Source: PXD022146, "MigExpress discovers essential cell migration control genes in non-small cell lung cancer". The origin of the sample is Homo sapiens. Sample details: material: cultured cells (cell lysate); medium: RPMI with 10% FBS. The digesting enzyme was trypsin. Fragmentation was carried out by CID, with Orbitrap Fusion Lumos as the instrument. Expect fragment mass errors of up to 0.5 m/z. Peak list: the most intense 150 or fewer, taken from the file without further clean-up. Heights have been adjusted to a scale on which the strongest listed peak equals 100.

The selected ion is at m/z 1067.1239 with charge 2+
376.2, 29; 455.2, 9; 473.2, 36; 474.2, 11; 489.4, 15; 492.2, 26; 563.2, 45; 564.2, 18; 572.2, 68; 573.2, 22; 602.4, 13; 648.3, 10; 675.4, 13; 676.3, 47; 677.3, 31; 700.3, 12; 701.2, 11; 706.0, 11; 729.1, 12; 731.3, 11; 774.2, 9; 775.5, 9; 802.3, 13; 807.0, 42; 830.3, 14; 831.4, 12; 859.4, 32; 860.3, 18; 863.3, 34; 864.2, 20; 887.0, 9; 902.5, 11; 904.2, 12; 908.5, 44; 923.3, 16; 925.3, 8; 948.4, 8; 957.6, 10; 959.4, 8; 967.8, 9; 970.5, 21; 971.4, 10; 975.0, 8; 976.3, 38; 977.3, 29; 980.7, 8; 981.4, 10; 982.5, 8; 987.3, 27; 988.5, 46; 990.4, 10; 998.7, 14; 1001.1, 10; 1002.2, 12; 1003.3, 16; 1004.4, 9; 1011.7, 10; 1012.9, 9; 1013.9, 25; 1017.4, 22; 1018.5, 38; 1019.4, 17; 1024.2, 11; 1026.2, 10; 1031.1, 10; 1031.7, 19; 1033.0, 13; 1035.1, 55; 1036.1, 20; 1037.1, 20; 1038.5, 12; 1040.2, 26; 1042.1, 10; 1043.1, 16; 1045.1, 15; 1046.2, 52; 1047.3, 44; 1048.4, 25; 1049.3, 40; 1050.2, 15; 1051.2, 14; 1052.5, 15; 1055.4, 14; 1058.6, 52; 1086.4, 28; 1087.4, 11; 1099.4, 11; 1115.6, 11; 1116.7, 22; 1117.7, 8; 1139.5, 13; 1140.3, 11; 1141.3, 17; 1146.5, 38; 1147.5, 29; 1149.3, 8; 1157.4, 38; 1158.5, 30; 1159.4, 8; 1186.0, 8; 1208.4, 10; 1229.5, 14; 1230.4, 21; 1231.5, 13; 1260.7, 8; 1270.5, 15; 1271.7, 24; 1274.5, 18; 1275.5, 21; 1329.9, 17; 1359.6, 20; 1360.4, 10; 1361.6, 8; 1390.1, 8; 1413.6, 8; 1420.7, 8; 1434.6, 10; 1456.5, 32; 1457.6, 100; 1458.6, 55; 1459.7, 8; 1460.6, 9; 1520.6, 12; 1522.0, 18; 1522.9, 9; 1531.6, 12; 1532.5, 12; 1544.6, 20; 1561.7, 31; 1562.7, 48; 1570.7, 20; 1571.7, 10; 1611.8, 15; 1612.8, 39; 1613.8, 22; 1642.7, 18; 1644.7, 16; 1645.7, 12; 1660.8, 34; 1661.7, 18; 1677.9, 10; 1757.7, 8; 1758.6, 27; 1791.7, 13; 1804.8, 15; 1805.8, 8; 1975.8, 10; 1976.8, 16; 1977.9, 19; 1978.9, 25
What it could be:
1. (tmt)-INDQYIAVQGAELIK(tmt) | 99%
Molecular formula: C91[13C]8H163N21[15N]2O28 | Matched intensity: 23% | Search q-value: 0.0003 | Source protein: Transmembrane protein 168 (TMEM168, Q9H0V1) | Location: 559-573 | Species: Homo sapiens | Neutral mass: 2132.233 Da
Annotated peaks: 376.2 = y(1) | 602.4 = y(3) | 731.3 = y(4) | 802.3 = y(5) | 859.4 = y(6) | 987.3 = y(7) | 1086.4 = y(8) | 1157.4 = y(9) | 1270.5 = y(10) | 1561.7 = y(12) | 572.2 = b(3) | 700.3 = b(4) | 863.3 = b(5) | 976.3 = b(6) | 1146.5 = b(8) | 1274.5 = b(9) | 1531.6 = b(12) | 1644.7 = b(13) | 1139.5 = y(9)-H2O | 959.4 = b(6)-NH3 | 948.4 = a(6) | 573.2 = b(3) iso1 | 860.3 = y(6) iso1 | 864.2 = b(5) iso1 | 977.3 = b(6) iso1 | 1087.4 = y(8) iso1 | 1147.5 = b(8) iso1 | 1158.5 = y(9) iso1 | 1532.5 = b(12) iso1 | 1645.7 = b(13) iso1